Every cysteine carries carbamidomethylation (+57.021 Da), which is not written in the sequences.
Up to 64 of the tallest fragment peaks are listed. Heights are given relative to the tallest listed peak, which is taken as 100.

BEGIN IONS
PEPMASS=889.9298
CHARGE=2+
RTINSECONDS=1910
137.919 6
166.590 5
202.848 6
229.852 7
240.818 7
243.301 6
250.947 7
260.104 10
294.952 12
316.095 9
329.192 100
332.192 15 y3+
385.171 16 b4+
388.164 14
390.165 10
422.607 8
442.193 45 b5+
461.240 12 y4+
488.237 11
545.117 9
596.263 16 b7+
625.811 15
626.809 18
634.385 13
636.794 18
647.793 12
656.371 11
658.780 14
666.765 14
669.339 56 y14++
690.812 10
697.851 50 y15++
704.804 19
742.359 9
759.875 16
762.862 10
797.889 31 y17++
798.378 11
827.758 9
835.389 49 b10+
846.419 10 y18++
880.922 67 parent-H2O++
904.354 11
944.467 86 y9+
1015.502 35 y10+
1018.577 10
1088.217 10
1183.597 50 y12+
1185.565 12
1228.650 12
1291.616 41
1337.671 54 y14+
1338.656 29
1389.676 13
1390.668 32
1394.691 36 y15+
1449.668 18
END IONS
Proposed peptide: SPAEGPGPAAPASEVEGQK
Posterior probability: 0.99
Could also be: none found
Molecular formula: C75H119N21O29 | Monoisotopic mass: 1777.8483 Da | Mass error: -1.8 ppm | Species: Homo sapiens

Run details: The sample material stems from Homo sapiens. These are HCD spectra.